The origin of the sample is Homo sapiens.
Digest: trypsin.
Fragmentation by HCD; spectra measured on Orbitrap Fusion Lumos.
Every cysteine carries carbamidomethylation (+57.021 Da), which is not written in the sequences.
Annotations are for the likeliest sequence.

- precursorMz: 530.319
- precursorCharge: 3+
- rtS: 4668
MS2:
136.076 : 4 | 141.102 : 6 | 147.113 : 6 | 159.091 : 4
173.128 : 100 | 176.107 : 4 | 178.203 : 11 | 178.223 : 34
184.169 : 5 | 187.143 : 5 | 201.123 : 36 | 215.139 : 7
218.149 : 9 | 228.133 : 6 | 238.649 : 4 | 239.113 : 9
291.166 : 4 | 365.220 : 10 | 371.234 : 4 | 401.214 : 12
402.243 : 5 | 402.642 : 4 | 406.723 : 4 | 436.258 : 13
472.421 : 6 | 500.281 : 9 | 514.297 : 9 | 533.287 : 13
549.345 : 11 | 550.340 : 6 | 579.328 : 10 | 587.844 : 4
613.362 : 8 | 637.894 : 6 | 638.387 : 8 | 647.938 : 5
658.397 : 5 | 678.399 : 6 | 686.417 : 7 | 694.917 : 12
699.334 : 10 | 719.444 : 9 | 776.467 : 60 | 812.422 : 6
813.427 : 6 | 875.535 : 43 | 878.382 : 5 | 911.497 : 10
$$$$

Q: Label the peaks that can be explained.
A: 147.113 is y1, 218.149 is y2, 365.220 is y3, 436.258 is y4, 549.345 is y5, 719.444 is y7, 776.467 is y8, 875.535 is y9, 587.844 is y11²⁺, 638.387 is y12²⁺, 694.917 is y13²⁺, 201.123 is b2, 686.417 is b13²⁺, 579.328 is y11-NH3²⁺, 173.128 is a2, 187.143 is int. LT-CO, 215.139 is int. LT, 228.133 is int. GGL, 401.214 is int. TGK(+114.04), 500.281 is int. TGK(+114.04)V, 514.297 is int. LTGK(+114.04)

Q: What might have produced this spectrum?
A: TVLTGK(+114.04)VGGLLAFAK [high, 99%]

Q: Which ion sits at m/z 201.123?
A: m/z 201.123 corresponds to b2, i.e. the first 2 residues (TV), charge 1+.

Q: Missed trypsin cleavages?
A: No.

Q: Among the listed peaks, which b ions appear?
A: b2 and b13.

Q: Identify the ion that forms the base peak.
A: Peak m/z 173.128 -> a2: the first 2 residues (TV), charge 1+, minus CO.